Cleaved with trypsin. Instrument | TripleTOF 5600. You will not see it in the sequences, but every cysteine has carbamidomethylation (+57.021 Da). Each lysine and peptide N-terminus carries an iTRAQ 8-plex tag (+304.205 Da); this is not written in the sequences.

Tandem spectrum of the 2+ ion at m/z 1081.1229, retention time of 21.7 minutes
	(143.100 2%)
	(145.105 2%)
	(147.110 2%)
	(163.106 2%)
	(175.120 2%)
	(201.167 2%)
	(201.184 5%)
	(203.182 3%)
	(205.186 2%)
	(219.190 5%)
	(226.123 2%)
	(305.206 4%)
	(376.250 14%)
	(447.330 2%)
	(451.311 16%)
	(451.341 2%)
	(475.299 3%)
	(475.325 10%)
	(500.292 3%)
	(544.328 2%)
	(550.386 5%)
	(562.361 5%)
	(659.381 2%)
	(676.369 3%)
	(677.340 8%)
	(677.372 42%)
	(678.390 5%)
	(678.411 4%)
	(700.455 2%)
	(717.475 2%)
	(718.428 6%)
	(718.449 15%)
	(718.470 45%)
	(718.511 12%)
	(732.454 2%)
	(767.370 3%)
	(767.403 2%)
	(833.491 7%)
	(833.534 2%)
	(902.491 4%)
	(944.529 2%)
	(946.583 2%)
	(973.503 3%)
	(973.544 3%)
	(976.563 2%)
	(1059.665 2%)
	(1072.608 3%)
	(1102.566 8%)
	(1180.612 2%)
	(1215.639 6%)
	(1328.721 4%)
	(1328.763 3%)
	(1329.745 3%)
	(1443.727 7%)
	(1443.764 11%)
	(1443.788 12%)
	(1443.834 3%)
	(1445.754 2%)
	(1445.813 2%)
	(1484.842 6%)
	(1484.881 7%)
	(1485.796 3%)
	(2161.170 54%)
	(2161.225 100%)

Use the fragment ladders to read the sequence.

The neutral mass calculated from the precursor m/z 1081.1229 and charge 2+ is 2160.231 Da.

Stepping through the y ions from the C-terminus, beginning from water plus a proton (19.018):
y1 451.311: +432.293 = K(+304.21)
y2 550.386: +99.075 = V
y4 718.470: +168.084 = a gap (could be A + P, in either order)
y5 833.491: +115.021 = D
y6 946.583: +113.092 = L/I
y7 1059.665: +113.082 = L/I
From the last y ion to the whole peptide (MH+): 1101.57 = a gap that this step does not resolve

b series, read from the N-terminus, starting from a proton (1.007):
b1 376.250: +375.243 = A with the terminal +304.21
b2 475.325: +99.075 = V
b3 562.361: +87.036 = S
b4 677.372: +115.011 = D
b6 902.491: +225.119 = a gap (could be P + Q, in either order)
b7 973.544: +71.053 = A
b 1443.764: +470.220 = a gap that this step does not resolve

Across the two ladders, b 973.544 to the complement of y 1059.665: 129.04 = E

Reading, N- to C-terminus: AVSD(225.119 Da)AELLD(168.084 Da)VK (unresolved stretches are given as masses). I and L are not distinguished.

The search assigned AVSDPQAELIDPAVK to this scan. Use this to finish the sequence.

Gap 225.119 -> PQ (225.111)
Gap 168.084 -> PA (168.090)
Whole peptide: calculated 2160.225 Da, measured 2160.231.

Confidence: 0.99
Matched peaks: y1 (451.311), y2 (550.386), y4 (718.470), y5 (833.491), y6 (946.583), y7 (1059.665), y11 (1484.881), b1 (376.250), b2 (475.325), b3 (562.361), b4 (677.372), b6 (902.491), b7 (973.544), b8 (1102.566), b9 (1215.639), b10 (1328.721), b11 (1443.764), a2 (447.330), parent-NH3(2+) (1072.608), parent (2161.225)